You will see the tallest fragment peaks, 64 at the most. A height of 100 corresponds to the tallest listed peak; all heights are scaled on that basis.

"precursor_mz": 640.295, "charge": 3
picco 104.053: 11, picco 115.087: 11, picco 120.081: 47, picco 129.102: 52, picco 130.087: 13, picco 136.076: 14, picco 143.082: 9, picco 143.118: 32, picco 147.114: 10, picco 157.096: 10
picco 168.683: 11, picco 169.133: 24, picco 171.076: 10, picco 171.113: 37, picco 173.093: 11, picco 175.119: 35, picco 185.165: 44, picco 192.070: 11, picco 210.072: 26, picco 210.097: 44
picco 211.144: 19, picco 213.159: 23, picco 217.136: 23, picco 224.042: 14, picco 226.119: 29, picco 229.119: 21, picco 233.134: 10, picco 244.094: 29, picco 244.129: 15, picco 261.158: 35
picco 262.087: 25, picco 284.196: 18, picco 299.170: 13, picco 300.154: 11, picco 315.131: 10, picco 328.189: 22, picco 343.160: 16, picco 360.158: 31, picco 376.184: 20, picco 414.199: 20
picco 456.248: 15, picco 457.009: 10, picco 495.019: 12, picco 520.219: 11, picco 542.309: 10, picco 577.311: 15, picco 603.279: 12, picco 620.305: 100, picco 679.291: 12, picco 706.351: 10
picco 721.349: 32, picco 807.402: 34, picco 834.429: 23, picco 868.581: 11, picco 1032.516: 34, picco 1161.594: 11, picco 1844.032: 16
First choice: M(ox)NFGNVSTAM(ox)ITPFDNK
Conf.: 0.99
Other candidates: n/a
Theoretical neutral mass: 1917.8601 Da
Bonds covered: 8 of 16
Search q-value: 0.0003
Stretches of unproven order: M1-N2, F3-V6, S7-M10, P13-F14
Interpreted peaks: 104.05 (imm. M) | 120.08 (imm. F) | 129.10 (y1-H2O) | 130.09 (y1-NH3) | 147.11 (y1) | 244.13 (y2-NH3) | 261.16 (y2) | 262.09 (b2) | 360.16 (int. PFD) | 376.18 (y3) | 603.28 (y5-NH3) | 620.31 (y5) | 679.29 (b6) | 721.35 (y6) | 834.43 (y7)

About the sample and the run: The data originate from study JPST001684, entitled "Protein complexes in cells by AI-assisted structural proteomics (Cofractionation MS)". The specimen is from Bacillus subtilis subsp. subtilis str. 168. Sample details: strain: 168. Cleavage enzyme: trypsin. Run on Q Exactive.